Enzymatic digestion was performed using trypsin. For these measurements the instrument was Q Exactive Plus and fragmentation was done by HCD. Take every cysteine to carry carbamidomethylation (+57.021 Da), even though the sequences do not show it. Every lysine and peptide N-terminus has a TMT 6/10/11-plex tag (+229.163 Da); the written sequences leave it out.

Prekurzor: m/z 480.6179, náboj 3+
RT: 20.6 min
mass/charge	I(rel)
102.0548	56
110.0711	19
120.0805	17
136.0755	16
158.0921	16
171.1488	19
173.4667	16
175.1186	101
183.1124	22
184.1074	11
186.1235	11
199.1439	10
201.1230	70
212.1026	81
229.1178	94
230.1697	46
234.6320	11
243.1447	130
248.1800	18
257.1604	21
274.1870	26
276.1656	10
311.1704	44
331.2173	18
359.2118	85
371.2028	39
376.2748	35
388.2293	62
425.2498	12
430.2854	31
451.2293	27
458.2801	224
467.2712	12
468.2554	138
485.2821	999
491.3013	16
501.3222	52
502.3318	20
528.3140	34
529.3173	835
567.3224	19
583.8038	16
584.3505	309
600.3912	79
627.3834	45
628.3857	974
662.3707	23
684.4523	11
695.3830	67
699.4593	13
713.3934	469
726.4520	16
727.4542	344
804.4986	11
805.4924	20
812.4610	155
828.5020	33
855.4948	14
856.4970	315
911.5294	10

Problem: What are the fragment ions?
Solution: 102.0548 [imm. E]; 158.0921 [y1-NH3]; 171.1488 [int VV-CO]; 175.1186 [y1]; 184.1074 [int PN-CO]; 199.1439 [int VV]; 201.1230 [int VE-CO]; 212.1026 [int PN]; 229.1178 [int VE]; 230.1697 [cleaved tag]; 234.6320 [y4-NH3++]; 243.1447 [y4++]; 257.1604 [y2-NH3]; 274.1870 [y2]; 311.1704 [int VPN]; 331.2173 [a1]; 359.2118 [b1]; 371.2028 [y3-NH3]; 388.2293 [y3]; 430.2854 [a2]; 458.2801 [b2]; 467.2712 [y4-H2O]; 468.2554 [y4-NH3]; 485.2821 [y4]; 501.3222 [a3]; 529.3173 [b3]; 567.3224 [y5-NH3]; 584.3505 [y5]; 600.3912 [a4]; 628.3857 [b4]; 695.3830 [y6-H2O]; 699.4593 [a5]; 713.3934 [y6]; 727.4542 [b5]; 812.4610 [y7]; 828.5020 [a6]; 856.4970 [b6]; 911.5294 [y8]

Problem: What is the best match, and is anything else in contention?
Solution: EVAVVEVPNVR (0.99)

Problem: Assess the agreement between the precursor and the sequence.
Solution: Calculated m/z 480.6188 implies an error of -1.9 ppm.

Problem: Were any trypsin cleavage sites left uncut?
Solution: None were missed.

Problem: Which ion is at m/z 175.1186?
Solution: The ion y1 gives the peak at m/z 175.1186; it corresponds to the last residue (R), charge 1+.